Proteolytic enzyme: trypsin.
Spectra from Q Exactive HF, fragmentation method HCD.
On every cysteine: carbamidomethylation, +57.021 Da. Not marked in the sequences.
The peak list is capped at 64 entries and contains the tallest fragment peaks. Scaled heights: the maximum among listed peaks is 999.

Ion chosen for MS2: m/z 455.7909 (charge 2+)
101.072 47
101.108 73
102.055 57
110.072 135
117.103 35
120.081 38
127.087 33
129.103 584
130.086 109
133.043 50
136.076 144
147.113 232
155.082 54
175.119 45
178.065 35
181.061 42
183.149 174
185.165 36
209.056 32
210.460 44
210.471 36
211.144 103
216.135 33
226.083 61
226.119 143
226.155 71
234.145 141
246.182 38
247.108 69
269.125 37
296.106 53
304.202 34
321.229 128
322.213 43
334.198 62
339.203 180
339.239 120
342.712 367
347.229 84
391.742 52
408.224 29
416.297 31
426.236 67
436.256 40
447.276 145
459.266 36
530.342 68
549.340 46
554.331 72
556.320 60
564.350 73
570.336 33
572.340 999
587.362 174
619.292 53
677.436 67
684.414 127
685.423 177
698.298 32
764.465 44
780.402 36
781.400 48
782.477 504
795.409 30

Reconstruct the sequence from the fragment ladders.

The precursor ion at m/z 455.7909 carries charge 2+, so its neutral mass is 909.567 Da.

y-ion ladder, read starting at the C-terminus, from H2O plus a proton (19.018):
y1 147.113: +128.095 = K
y2 234.145: +87.032 = S
y3 347.229: +113.084 = L/I
y5 572.340: +225.111 = a mass that would fit P + Q
y6 685.423: +113.083 = L/I
y7 782.477: +97.054 = P
End of the y ladder to MH+: 128.10 = K

b series, N-terminal residue first, counted from a proton (1.007):
b2 226.155: +225.148 = a mass that would fit K + P
b3 339.239: +113.084 = L/I
b5 564.350: +225.111 = a mass that would fit P + Q
b6 677.436: +113.086 = L/I
b7 764.465: +87.029 = S
Last b -> MH+ - H2O (whole peptide): 128.10 = K

These singly charged ions give only part of the sequence: KPL[225.111]LSK. L is written for L/I.

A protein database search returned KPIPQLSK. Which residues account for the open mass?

The gap of 225.111 is PQ, calculated 225.111.
Peptide mass: 909.565 Da (calculated).

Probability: 0.99
Fragment assignments: [(101.07, "imm(Q)"), (101.11, "a1+"), (129.10, "y1-H2O+"), (130.09, "y1-NH3+"), (147.11, "y1+"), (183.15, "internal-PI-CO"), (211.14, "internal-PI"), (216.14, "y2-H2O+"), (226.12, "internal-PQ"), (226.16, "b2+"), (234.15, "y2+"), (321.23, "b3-H2O+"), (322.21, "b3-NH3+"), (339.20, "internal-IPQ"), (339.24, "b3+"), (347.23, "y3+"), (391.74, "y7++"), (426.24, "internal-PQLS"), (436.26, "internal-PIPQ"), (447.28, "precursor-NH3++"), (549.34, "internal-PIPQL"), (554.33, "y5-H2O+"), (564.35, "b5+"), (572.34, "y5+"), (677.44, "b6+"), (685.42, "y6+"), (764.47, "b7+"), (782.48, "y7+")]